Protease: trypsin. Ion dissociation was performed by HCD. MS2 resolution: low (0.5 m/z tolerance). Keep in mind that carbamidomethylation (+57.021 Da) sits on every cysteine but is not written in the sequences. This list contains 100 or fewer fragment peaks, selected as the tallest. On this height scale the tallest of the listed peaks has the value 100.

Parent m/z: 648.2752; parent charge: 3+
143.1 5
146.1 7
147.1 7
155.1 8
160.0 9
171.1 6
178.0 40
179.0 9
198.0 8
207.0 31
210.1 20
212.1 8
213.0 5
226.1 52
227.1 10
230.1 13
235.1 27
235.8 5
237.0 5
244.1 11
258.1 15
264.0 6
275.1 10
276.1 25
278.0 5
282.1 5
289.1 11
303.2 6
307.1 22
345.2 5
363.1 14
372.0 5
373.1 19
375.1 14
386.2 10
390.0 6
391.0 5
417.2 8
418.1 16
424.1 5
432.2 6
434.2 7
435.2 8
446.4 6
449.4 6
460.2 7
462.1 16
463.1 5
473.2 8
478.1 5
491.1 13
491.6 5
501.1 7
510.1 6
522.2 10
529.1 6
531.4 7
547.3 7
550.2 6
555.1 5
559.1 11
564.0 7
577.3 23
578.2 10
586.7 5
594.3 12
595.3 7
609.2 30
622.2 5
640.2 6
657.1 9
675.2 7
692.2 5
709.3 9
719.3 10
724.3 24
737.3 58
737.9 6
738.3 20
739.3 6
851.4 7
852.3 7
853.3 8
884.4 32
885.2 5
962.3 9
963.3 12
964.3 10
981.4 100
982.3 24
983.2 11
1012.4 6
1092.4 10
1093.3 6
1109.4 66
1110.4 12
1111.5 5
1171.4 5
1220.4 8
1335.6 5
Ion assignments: {"b2-NH3": 275.1, "y2-H2O or b5(2+)": 289.1, "y2": 307.1, "b3-H2O": 345.2, "b3": 363.1, "y3-H2O": 417.2, "y3-NH3 or b7(2+)": 418.1, "y3": 435.2, "b4": 462.1, "b4 isotope": 463.1, "y8(2+)": 491.1, "y4": 522.2, "y9(2+)": 555.1, "b5": 577.3, "b5 isotope": 578.2, "y5": 609.2, "a6": 709.3, "b6-H2O": 719.3, "y6": 724.3, "b6": 737.3, "y7": 884.4, "y7 isotope": 885.2, "b8": 962.3, "y8": 981.4, "y8 isotope": 982.3, "y9-NH3": 1092.4, "y9-NH3 isotope": 1093.3, "y9": 1109.4, "y9 isotope": 1110.4}
Interpretation: KYAVDCPQPCDSSQCK
Est. probability: 99%
Mods: only the fixed ones
Monoisotopic mass: 1941.8019 Da
Precursor mass error: +1.0 ppm
Bond coverage: 12 of 15
Precursor neutral mass: 1941.804 Da
Cleavage: one end was not made by the enzyme
Order not shown by the fragments: K1-A3, C15-K16